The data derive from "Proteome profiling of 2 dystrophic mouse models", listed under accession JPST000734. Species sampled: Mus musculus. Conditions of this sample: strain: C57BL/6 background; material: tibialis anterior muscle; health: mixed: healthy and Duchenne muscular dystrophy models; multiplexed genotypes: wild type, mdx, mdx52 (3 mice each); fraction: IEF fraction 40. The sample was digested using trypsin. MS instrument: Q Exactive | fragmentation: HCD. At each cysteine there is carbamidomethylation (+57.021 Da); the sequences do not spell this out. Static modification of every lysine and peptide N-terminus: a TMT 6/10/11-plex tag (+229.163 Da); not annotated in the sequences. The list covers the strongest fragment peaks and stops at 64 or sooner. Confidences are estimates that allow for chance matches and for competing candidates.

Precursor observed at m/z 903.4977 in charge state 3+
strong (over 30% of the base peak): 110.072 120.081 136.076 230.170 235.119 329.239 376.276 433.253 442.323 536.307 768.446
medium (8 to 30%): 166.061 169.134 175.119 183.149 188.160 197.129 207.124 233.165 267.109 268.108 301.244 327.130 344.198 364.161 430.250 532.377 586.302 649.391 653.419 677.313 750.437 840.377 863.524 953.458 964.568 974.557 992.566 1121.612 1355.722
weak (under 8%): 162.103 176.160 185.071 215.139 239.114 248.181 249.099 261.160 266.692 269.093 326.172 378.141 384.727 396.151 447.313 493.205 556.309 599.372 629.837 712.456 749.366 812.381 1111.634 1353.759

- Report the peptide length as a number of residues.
  It contains 19 residues.

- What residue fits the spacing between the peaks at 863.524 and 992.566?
  The residue mass of glutamate (E) is 129.043, which matches the gap of 129.042.

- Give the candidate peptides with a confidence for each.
  VLPNDPVFLEPHEELTLCK
Match confidence: 99%

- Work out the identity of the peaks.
  376.276 is y1 | 536.307 is y2 | 649.391 is y3 | 750.437 is y4 | 863.524 is y5 | 992.566 is y6 | 1121.612 is y7 | 629.837 is y8^2+ | 1355.722 is y9 | 329.239 is b1 | 442.323 is b2 | 653.419 is b4 | 768.446 is b5 | 964.568 is b7 | 1111.634 is b8 | 1353.759 is b10 | 974.557 is y6-18 | 301.244 is a1 | 169.134 is internal-PV-28 | 197.129 is internal-PV | 207.124 is internal-PH-28 | 215.139 is internal-LT | 233.165 is internal-FL-28 | 235.119 is internal-PH | 239.114 is internal-HE-28 | 249.099 is internal-HE-18 | 261.160 is internal-FL | 267.109 is internal-HE | 327.130 is internal-PND | 344.198 is internal-PVF | 364.161 is internal-EPH | 378.141 is internal-HEE-18 | 396.151 is internal-HEE | 493.205 is internal-EPHE | 110.072 is H immonium | 120.081 is F immonium | 230.170 is tag ion